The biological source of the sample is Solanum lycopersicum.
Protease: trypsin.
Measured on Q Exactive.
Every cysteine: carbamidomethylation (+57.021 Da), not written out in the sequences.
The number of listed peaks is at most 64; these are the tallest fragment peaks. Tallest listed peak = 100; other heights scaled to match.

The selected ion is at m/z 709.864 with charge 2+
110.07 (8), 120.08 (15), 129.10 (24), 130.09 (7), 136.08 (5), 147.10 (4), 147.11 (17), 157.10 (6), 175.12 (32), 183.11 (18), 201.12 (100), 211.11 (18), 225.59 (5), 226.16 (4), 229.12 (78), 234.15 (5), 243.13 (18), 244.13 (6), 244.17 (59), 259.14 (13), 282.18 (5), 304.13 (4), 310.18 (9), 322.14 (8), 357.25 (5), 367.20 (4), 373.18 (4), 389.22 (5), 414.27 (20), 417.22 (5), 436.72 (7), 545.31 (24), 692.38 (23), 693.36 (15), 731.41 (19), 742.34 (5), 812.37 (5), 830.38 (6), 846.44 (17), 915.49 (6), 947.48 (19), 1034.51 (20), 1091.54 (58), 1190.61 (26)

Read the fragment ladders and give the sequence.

The precursor's neutral mass is 1417.713 Da, given m/z 709.864 and charge 2+.

y fragments, read from the C-terminus, starting with one water and one proton (19.018):
y1 147.11: +128.09 = K
y2 244.17: +97.06 = P
y3 357.25: +113.08 = L/I
y4 414.27: +57.02 = G
y5 545.31: +131.04 = M
y7 731.41: +186.10 = possibly S + V (order not shown)
y8 846.44: +115.03 = D
y9 947.48: +101.04 = T
y10 1034.51: +87.03 = S
y11 1091.54: +57.03 = G
y12 1190.61: +99.07 = V
From the final y ion to the full peptide (MH+): 228.11 = possibly D + L/I, or E + V, or M + P (order not shown)

What the steps support is (228.11 Da)VGSTD(186.10 Da)MGLPK; they leave the rest open. Each L may be isoleucine.

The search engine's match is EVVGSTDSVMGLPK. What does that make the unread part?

EV accounts for the 228.11 gap (calc. 228.111).
SV accounts for the 186.10 gap (calc. 186.100).
Its calculated mass is 1417.712 Da, and the precursor gives 1417.713.

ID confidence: 0.99
Ions assigned:
- y1, 147.11
- y2, 244.17
- y3, 357.25
- y4, 414.27
- y5, 545.31
- y7, 731.41
- y8, 846.44
- y9, 947.48
- y10, 1034.51
- y11, 1091.54
- y12, 1190.61
- b2, 229.12
- y1-H2O, 129.10
- y1-NH3, 130.09
- y2-H2O, 226.16
- b2-H2O, 211.11
- b3-H2O, 310.18
- b4-H2O, 367.20
- a2, 201.12
- internal VG, 157.10
- internal VGS, 244.13